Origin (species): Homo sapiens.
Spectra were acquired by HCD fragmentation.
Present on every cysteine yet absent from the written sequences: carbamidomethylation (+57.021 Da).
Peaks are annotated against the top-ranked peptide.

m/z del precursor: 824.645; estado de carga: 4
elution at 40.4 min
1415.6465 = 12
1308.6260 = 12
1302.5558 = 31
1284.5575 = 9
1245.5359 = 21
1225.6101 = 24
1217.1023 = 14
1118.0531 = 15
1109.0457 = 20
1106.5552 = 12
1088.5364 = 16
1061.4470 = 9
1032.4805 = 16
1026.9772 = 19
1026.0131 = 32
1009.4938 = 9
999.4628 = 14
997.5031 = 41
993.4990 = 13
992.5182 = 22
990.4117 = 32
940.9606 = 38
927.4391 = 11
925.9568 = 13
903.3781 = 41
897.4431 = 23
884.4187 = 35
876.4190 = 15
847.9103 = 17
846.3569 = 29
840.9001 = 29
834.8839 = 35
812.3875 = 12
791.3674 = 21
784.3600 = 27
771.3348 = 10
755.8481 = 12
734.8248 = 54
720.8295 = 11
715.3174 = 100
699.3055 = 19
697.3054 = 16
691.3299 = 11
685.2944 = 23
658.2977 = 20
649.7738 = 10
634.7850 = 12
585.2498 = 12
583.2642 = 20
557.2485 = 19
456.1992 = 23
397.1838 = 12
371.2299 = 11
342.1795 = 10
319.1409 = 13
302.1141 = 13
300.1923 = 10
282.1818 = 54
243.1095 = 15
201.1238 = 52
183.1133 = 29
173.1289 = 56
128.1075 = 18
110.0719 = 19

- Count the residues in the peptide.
  A total of 33 residues.

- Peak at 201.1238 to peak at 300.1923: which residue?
  Taking the difference yields 99.0685, in agreement with valine (V), residue mass 99.0684.

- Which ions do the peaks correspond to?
  110.0719 = H immonium, 173.1289 = a2, 183.1133 = b2-18, 201.1238 = b2, 282.1818 = b3-18, 300.1923 = b3, 302.1141 = y2-17, 319.1409 = y2, 371.2299 = b4, 397.1838 = int. GTTH, 456.1992 = y3, 557.2485 = y4, 658.2977 = y5, 697.3054 = y6-18, 715.3174 = y6, 834.8839 = b17^2+, 846.3569 = y7, 884.4187 = b18^2+, 903.3781 = y8, 940.9606 = b19^2+, 990.4117 = y9, 997.5031 = b20^2+, 999.4628 = y30^3+, 1026.0131 = b21^2+, 1032.4805 = y31^3+, 1061.4470 = y10, 1109.0457 = b23-18^2+, 1118.0531 = b23^2+, 1225.6101 = b26^2+, 1245.5359 = y12, 1302.5558 = y13, 1415.6465 = y14

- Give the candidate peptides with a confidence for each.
  VTVAESSSDGRGDNVGHVIIGPSASGMGTTHWN 99%

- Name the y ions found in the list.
  y2, y3, y4, y5, y6, y7, y8, y9, y10, y12, y13, y14, y30 and y31.

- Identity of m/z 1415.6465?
  That peak, m/z 1415.6465, is y14: the last 14 residues (IGPSASGMGTTHWN), charge 1+.

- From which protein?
  Synaptotagmin-12 (SYT12, Q8IV01), residues 370 to 402.

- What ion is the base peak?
  m/z 715.3174 is labelled y6, which refers to the last 6 residues (GTTHWN), charge 1+.